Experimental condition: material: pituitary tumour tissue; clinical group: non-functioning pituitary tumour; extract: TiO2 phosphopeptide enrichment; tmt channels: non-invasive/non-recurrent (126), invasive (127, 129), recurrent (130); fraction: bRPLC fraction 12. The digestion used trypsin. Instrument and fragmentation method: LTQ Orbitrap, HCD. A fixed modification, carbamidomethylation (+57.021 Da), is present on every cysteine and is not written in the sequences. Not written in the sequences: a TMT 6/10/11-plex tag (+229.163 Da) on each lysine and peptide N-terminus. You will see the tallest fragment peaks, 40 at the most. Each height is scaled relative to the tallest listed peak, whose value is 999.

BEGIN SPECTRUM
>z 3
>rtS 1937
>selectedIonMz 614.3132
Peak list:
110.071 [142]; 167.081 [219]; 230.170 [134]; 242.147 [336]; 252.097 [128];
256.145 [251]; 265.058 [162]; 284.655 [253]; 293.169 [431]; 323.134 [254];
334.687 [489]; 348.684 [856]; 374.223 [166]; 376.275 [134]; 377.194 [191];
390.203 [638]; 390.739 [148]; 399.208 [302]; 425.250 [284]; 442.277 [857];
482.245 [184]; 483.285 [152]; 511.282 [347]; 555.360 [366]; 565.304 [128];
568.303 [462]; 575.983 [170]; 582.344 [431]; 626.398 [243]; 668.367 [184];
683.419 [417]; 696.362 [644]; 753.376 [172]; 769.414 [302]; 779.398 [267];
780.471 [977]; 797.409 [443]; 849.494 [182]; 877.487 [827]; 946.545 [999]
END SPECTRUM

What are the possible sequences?
GSHGQTPS(ph)PGALPLGR - 0.99

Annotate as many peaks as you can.
y4: 442.277
y5: 555.360
y6: 626.398
y7: 683.419
y8: 780.471
y8^2: 390.739
b2: 374.223
b3: 511.282
b3^2: 256.145
b4: 568.303
b4^2: 284.655
b5: 696.362
b5^2: 348.684
b6: 797.409
b6^2: 399.208
y4-NH3: 425.250
y9-H3PO4: 849.494
y10-H3PO4: 946.545
b6-H2O: 779.398
b6-H2O^2: 390.203
b8-H3PO4^2: 482.245
a3: 483.285
a5: 668.367
a6: 769.414
GAL internal: 242.147
PS(ph) internal: 265.058
Imm-H: 110.071
intact tag: 230.170

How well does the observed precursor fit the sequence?
Error -1.0 ppm vs. calculated m/z 614.3138.

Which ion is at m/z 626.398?
The identity of the m/z 626.398 peak is y6: the last 6 residues (ALPLGR), charge 1+.